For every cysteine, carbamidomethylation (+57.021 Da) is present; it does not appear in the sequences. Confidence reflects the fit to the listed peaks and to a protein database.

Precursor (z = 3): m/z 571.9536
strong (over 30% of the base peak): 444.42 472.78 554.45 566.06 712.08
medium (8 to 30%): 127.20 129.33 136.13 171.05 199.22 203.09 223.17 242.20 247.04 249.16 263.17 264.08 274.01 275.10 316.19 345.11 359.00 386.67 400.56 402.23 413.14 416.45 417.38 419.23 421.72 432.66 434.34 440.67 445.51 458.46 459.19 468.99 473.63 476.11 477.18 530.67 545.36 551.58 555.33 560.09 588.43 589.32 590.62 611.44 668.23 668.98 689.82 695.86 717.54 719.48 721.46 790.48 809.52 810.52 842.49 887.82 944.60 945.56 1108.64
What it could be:
  QYSDLYGPTTGDKIR 99%
Chemical formula: C75H116N20O26 | Calculated mass: 1712.8370 Da | Bonds covered: 7 of 14 | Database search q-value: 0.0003 | Source protein: Urease subunit alpha (ureC, A0A1S1P8W5) | Residues: 8-22 | Order taken from the database: Q1-Y2, S3-L5, G11-D12, K13-R15
Labelled peaks:
| m/z | ion |
|---|---|
| 416.45 | y(3) |
| 588.43 | y(5) |
| 790.48 | y(7) |
| 444.42 | y(8)++ |
| 944.60 | y(9) |
| 472.78 | y(9)++ |
| 554.45 | y(10)++ |
| 712.08 | y(13)++ |
| 477.18 | b(4)-NH3 |
| 566.06 | precursor-H2O+++ |
| 136.13 | Imm-Y |
| 417.38 | y(3) M+1 |
| 945.56 | y(9) M+1 |

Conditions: Species sampled: Methylorubrum extorquens PA1. Experimental condition: strain: PA1; material: bacterial cells. Digested with trypsin. Fragmentation was carried out by HCD, with Orbitrap Fusion as the instrument. Fragment tolerance: 0.5 m/z.